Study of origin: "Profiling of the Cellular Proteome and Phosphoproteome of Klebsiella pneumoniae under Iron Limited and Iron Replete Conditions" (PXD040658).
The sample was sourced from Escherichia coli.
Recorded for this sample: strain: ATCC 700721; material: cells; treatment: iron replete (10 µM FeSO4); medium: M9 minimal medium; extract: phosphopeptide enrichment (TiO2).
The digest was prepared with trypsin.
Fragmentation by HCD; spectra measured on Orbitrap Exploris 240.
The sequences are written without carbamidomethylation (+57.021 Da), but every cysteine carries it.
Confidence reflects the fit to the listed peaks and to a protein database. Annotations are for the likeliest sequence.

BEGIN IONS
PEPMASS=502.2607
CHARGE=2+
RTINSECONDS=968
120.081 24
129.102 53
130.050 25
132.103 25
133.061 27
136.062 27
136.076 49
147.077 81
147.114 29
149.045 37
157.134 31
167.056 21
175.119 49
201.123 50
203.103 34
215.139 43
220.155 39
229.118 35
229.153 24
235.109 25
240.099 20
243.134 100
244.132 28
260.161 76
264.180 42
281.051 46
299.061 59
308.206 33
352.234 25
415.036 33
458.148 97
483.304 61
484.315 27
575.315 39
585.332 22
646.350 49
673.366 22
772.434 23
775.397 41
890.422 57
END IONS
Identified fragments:
175.119: y(1)
201.123: a(2)
229.118: b(2)
575.315: y(5)
646.350: y(6)
775.397: y(7)
890.422: y(8)
Call: LDEASELAR
Estimated confidence: 0.90
Other candidates: none
Mods: none; Precursor mass error: +8.6 ppm; Share of listed intensity explained: 20%; Backbone bonds with an ion: 5 of 8; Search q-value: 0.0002; Precursor neutral mass: 1002.507 Da; Order not fixed by the main ion series: S5-A8